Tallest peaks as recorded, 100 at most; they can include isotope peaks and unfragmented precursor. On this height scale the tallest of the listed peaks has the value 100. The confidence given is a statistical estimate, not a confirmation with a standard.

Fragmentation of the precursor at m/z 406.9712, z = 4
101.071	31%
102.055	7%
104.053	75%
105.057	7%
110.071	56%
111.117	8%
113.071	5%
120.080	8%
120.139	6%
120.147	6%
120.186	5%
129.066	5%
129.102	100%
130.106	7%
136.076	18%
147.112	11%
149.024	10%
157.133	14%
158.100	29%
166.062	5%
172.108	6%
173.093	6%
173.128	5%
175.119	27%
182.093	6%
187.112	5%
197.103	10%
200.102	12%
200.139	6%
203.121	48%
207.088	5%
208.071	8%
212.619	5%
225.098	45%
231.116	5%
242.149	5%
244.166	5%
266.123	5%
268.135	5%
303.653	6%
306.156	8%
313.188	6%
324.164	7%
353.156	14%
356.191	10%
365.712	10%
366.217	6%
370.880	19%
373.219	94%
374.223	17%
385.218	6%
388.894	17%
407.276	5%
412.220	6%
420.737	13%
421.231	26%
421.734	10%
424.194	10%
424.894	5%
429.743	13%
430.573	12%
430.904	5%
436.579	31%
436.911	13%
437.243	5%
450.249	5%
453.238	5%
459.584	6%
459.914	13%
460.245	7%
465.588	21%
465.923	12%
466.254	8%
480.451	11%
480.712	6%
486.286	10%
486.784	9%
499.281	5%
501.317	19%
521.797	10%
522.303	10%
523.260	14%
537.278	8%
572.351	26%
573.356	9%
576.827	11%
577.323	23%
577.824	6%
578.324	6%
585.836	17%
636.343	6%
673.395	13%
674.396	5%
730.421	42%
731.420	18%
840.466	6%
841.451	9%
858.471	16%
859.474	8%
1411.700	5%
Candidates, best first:
* MVSHQAIQGTAKPTR, 0.99
Elemental formula: C68H117N23O21S
Theoretical neutral mass: 1623.8515 Da
Mass error: +2.6 ppm
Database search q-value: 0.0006
Precursor neutral mass: 1623.856 Da
Termini: one end was not made by the enzyme
Order taken from the database: M1-V2, P13-T14
Fragment annotation: immonium Q = 101.071, immonium M = 104.053, immonium M isotope = 105.057, immonium H = 110.071, internal-QA-CO = 172.108, internal-TA = 173.093, y(1)+ = 175.119, y(3)++ = 187.112, internal-SH-CO = 197.103, internal-QA = 200.102, internal-AK = 200.139, a(2)+ = 203.121, internal-SH-H2O = 207.088, internal-SH = 225.098, b(2)+ = 231.116, internal-IQ = 242.149, internal-HQ = 266.123, internal-VSH-H2O = 306.156, internal-QAI = 313.188, internal-VSH = 324.164, internal-SHQ = 353.156, y(3)-NH3+ = 356.191, y(7)++ = 365.712, y(7)++ isotope = 366.217, y(3)+ = 373.219, y(3)+ isotope = 374.223, y(8)-H2O++ = 420.737, y(8)-NH3++ = 421.231, y(8)-NH3++ isotope = 421.734, internal-SHQA = 424.194, y(8)++ = 429.743, y(12)+++ = 436.579, y(12)+++ isotope = 436.911, y(12)+++ 2nd isotope = 437.243, internal-HQAI = 450.249, y(13)+++ = 465.588, y(13)+++ isotope = 465.923, y(13)+++ 2nd isotope = 466.254, y(9)++ = 486.286, y(9)++ isotope = 486.784, y(4)+ = 501.317, y(10)++ = 521.797, y(10)++ isotope = 522.303, y(5)+ = 572.351, y(5)+ isotope = 573.356, y(11)-H2O++ = 576.827, y(11)-NH3++ = 577.323, y(11)-NH3++ isotope = 577.824, y(11)-NH3++ 2nd isotope = 578.324, y(11)++ = 585.836, y(6)+ = 673.395, y(6)+ isotope = 674.396, y(7)+ = 730.421, y(7)+ isotope = 731.420, y(8)-H2O+ = 840.466, y(8)-NH3+ = 841.451, y(8)+ = 858.471, y(8)+ isotope = 859.474

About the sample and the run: In terms of species, the sample is from Drosophila melanogaster. Proteins were digested with trypsin. The instrument in this experiment was Q Exactive; ions were fragmented by HCD.